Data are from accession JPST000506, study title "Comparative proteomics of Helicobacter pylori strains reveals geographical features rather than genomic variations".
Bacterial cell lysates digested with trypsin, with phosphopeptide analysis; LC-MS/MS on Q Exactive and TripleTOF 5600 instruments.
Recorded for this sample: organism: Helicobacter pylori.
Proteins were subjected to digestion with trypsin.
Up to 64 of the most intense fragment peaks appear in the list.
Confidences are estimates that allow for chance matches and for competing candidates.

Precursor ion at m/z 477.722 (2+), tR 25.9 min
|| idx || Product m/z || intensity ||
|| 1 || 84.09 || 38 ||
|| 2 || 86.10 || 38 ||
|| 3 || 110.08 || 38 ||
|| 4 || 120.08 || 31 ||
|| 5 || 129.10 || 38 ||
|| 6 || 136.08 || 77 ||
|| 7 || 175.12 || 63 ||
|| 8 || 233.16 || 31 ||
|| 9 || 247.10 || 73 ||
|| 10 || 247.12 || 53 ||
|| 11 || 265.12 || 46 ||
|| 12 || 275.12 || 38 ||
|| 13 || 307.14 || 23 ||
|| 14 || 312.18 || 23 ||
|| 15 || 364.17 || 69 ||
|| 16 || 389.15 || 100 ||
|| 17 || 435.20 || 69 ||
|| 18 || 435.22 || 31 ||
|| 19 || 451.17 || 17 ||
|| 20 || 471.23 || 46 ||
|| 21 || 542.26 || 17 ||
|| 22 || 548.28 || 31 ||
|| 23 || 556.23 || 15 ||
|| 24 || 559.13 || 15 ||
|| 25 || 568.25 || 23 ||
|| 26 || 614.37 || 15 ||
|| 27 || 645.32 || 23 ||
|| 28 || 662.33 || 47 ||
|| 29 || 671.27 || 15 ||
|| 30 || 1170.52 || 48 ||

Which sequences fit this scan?
EYNLAGC(+57.02)K
Confidence in the match: 0.99
Alternative assignments: none close

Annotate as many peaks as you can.
m/z 389.15: b_3-H2O
m/z 364.17: y_3
m/z 435.20: y_4
m/z 662.33: y_6
m/z 265.12: a_2
m/z 548.28: y_5
m/z 307.14: y_2

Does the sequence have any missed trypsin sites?
There are none.

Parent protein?
D-alanine--D-alanine ligase (ddl, P56191, Helicobacter pylori), residues 215 to 222.

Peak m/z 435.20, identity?
It is y_4 at m/z 435.20: the last 4 residues (AGCK), charge 1+.

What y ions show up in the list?
y2, y3, y4, y5 and y6.